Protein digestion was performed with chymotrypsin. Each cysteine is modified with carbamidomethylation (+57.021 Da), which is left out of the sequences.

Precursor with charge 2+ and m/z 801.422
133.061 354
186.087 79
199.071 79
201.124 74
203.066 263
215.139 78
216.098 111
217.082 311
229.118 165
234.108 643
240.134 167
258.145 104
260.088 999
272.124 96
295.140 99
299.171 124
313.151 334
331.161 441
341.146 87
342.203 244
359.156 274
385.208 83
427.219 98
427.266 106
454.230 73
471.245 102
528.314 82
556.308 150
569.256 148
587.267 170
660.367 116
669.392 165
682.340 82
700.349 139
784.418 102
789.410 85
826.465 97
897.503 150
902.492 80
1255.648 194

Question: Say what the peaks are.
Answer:
* 133.061 = y1
* 234.108 = y2
* 660.367 = y6
* 789.410 = y7
* 902.492 = y8
* 203.066 = b2
* 260.088 = b3
* 359.156 = b4
* 587.267 = b6
* 700.349 = b7
* 1255.648 = b12
* 216.098 = y2-18
* 217.082 = y2-17
* 341.146 = b4-18
* 454.230 = b5-18
* 569.256 = b6-18
* 682.340 = b7-18
* 331.161 = a4
* 186.087 = int. NA
* 201.124 = int. LD-28
* 215.139 = int. IT
* 229.118 = int. LD
* 240.134 = int. EK-18
* 258.145 = int. EK
* 272.124 = int. DGV
* 299.171 = int. NAI
* 342.203 = int. LDL
* 385.208 = int. DGVL
* 427.266 = int. KNAI
* 471.245 = int. DLIE

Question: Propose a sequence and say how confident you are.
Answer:
#1 SDGVLDLIEKNAITN (high)

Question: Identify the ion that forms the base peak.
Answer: Peak m/z 260.088 -> b3: the first 3 residues (SDG), charge 1+.